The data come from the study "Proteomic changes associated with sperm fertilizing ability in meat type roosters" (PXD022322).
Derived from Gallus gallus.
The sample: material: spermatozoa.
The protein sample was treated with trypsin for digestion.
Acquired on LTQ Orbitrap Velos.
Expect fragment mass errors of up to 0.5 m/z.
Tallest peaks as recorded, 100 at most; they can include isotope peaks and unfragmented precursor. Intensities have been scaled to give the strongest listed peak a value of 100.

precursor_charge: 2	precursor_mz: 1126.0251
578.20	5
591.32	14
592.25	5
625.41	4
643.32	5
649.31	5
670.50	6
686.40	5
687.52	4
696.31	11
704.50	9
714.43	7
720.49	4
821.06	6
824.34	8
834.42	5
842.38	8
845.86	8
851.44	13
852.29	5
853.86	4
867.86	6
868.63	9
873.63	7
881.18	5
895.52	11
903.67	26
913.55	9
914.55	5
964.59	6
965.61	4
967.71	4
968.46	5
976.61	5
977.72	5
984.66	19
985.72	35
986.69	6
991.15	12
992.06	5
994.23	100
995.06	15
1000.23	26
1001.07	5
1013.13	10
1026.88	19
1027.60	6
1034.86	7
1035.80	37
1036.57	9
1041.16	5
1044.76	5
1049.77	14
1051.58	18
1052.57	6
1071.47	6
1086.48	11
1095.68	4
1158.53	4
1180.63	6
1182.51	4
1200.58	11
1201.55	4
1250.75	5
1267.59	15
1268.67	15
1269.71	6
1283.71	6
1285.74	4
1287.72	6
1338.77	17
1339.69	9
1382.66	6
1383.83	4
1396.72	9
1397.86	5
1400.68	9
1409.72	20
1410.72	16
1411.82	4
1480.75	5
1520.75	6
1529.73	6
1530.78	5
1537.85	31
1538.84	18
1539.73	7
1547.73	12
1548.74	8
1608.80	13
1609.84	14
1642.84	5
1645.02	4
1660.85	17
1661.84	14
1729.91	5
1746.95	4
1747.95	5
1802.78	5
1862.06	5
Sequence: YTPSGHAGAAASESLFISNHAY (almost certain)
Modifications: none
Formula: C100H143N27O33
Theoretical neutral mass: 2250.0342 Da
Bonds covered: 15 of 21
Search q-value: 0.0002
Fragment assignments: y5 at 591.32, y6 at 704.50, y7 at 851.44, y8 at 964.59, y9 at 1051.58, y10 at 1180.63, y11 at 1267.59, y12 at 1338.77, y13 at 1409.72, y14 at 1480.75, y15 at 1537.85, y16 at 1608.80, y20²⁺ at 994.23, b6 at 643.32, b7 at 714.43, b9 at 842.38, b10 at 913.55, b12 at 1071.47, b13 at 1200.58, b14 at 1287.72, b15 at 1400.68, b16 at 1547.73, b17 at 1660.85, b19 at 1862.06, b20²⁺ at 1000.23, y7-NH3 at 834.42, y15-NH3 at 1520.75, b7-H2O at 696.31, b9-H2O at 824.34, b10-H2O at 895.52, b13-H2O at 1182.51, b15-H2O at 1382.66, b16-H2O at 1529.73, b17-H2O at 1642.84, b18-H2O at 1729.91, b21²⁺ or y21-H2O²⁺ at 1035.80, y5 M+1 at 592.25, y7 M+1 at 852.29, b10 M+1 at 914.55, y8 M+1 at 965.61, y9 M+1 at 1052.57, b13 M+1 at 1201.55, y11 M+1 at 1268.67, y12 M+1 at 1339.69, b15-H2O M+1 at 1383.83, y13 M+1 at 1410.72, b16-H2O M+1 at 1530.78, y15 M+1 at 1538.84, b16 M+1 at 1548.74, y16 M+1 at 1609.84, b17 M+1 at 1661.84